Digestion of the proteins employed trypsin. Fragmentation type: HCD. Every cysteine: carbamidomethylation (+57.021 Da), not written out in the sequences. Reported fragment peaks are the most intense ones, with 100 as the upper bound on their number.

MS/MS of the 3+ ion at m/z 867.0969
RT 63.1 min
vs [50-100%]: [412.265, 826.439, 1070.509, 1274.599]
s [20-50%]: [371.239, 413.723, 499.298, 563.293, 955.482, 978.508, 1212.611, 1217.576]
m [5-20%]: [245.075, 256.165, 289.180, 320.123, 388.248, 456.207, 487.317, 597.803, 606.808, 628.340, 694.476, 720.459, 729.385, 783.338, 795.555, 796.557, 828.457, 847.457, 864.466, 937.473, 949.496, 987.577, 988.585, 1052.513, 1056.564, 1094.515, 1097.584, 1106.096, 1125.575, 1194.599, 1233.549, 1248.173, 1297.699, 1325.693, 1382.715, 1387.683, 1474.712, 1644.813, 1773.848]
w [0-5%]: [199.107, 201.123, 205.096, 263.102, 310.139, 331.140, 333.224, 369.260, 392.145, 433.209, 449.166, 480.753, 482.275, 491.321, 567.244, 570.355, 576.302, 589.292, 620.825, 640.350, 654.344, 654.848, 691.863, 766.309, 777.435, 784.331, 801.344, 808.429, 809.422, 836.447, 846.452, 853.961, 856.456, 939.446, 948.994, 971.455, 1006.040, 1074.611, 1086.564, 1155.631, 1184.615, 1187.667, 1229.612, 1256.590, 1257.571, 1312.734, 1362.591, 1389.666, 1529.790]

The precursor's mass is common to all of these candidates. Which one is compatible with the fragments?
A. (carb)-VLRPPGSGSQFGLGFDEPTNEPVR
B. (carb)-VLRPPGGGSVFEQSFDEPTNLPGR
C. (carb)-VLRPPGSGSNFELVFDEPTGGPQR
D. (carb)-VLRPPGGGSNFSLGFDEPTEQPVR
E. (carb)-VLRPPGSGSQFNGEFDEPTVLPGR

D: (carb)-VLRPPGGGSNFSLGFDEPTEQPVR. Compare the matched b and y ions: 4 for A, 6 for B, 3 for C, 28 for D and 3 for E.

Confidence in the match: 99%
Assigned peaks: 371.239: y3, 499.298: y4, 628.340: y5, 729.385: y6, 826.439: y7, 413.723: y7^2+, 955.482: y8, 1070.509: y9, 1217.576: y10, 1274.599: y11, 1387.683: y12, 1474.712: y13, 1094.515: y21^2+, 256.165: b2, 412.265: b3, 777.435: b8, 864.466: b9, 978.508: b10, 1125.575: b11, 563.293: b11^2+, 1212.611: b12, 606.808: b12^2+, 1325.693: b13, 1382.715: b14, 691.863: b14^2+, 1529.790: b15, 1644.813: b16, 1773.848: b17, 482.275: y4-NH3, 808.429: y7-H2O, 937.473: y8-H2O, 1256.590: y11-H2O, 1257.571: y11-NH3, 846.452: b9-H2O, 480.753: b10-H2O^2+, 1194.599: b12-H2O, 597.803: b12-H2O^2+, 654.344: b13-H2O^2+, 1097.584: a11, 1184.615: a12, 1297.699: a13, 199.107: internal PT, 201.123: internal SL, 205.096: internal GF, 245.075: internal DE, 263.102: internal FD, 320.123: internal GFD, 392.145: internal FDE, 433.209: internal LGFD, 449.166: internal GFDE, 456.207: internal PTEQ, 654.848: b13-H2O^2+ M+1